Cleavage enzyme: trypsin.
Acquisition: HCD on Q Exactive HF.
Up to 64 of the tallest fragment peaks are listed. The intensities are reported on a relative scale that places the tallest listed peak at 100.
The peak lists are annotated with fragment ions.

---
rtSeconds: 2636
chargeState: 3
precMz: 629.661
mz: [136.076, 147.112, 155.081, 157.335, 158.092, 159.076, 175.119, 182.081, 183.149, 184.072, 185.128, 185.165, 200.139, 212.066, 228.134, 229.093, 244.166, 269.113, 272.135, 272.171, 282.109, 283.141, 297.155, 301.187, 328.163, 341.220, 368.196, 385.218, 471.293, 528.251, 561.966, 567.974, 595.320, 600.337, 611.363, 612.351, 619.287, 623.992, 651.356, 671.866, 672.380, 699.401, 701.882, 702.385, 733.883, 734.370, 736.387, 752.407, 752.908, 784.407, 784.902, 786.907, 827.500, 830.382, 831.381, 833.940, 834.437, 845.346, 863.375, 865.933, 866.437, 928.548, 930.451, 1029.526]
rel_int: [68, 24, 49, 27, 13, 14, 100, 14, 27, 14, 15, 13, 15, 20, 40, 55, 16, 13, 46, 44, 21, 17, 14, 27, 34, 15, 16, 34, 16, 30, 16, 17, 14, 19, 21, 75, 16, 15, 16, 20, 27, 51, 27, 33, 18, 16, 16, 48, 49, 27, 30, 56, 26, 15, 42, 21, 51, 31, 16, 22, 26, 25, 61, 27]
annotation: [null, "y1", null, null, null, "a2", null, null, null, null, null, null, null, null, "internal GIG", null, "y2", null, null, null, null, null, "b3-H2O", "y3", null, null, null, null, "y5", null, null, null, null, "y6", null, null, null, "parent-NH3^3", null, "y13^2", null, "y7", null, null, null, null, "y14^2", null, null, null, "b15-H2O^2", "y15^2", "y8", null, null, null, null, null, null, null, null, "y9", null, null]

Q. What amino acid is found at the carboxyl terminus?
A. K, that is, lysine.

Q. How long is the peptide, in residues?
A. Its length is 18 residues.

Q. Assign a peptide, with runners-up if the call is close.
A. DAKTEADDLTKVEGIGPK - very high

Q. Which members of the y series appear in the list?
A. y1, y2, y3, y5, y6, y7, y8, y9, y13, y14 and y15.

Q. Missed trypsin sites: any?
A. The missed-cleavage count is 2, with no cut after K3 and K11.

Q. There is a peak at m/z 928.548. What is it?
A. Ion: y9. m/z: 928.548. Corresponds to the last 9 residues (TKVEGIGPK), charge 1+.